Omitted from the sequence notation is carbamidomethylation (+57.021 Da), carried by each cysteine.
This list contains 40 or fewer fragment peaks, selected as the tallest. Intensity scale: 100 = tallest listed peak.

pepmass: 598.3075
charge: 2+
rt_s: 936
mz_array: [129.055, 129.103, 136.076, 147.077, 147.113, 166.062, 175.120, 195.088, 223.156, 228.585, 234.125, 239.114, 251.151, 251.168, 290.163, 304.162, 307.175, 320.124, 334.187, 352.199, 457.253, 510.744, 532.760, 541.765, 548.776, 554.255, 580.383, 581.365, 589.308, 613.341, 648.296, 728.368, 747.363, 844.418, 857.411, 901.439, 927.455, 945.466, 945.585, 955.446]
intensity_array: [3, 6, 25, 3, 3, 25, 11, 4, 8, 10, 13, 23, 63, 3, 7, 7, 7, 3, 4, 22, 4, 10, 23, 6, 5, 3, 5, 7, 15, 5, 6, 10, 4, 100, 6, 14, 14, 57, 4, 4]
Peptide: IHTPVSQEER
ID confidence: 0.99
Next best: none in contention
Theoretical neutral mass: 1194.5993 Da
Precursor error: +1.0 ppm
Explained intensity: 66%
Backbone bonds with an ion: 7 of 9
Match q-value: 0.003
Protein match: A-kinase anchor protein 9 (AKAP9, Q99996)
Observed mass: 1194.600 Da
Order taken from the database: S6-E8
Fragment annotation:
175.120 → y1
223.156 → a2
239.114 → internal-HT
251.151 → b2
304.162 → y2
334.187 → b3-H2O
352.199 → b3
532.760 → y9-H2O^2+
541.765 → y9^2+
589.308 → p-H2O^2+
648.296 → y5
747.363 → y6
844.418 → y7
927.455 → y8-H2O
945.466 → y8

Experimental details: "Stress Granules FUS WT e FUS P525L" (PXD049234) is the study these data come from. Sample source (organism): Homo sapiens. Sample conditions: material: stress granule immunoprecipitate; genotype: FUS P525L; treatment: anti-GFP pull-down (GFP-G3BP1); stress: sodium arsenite 0.5 mM. Digestion of the proteins employed trypsin. The fragmentation method was HCD, and the measurements were made on Orbitrap Exploris 480.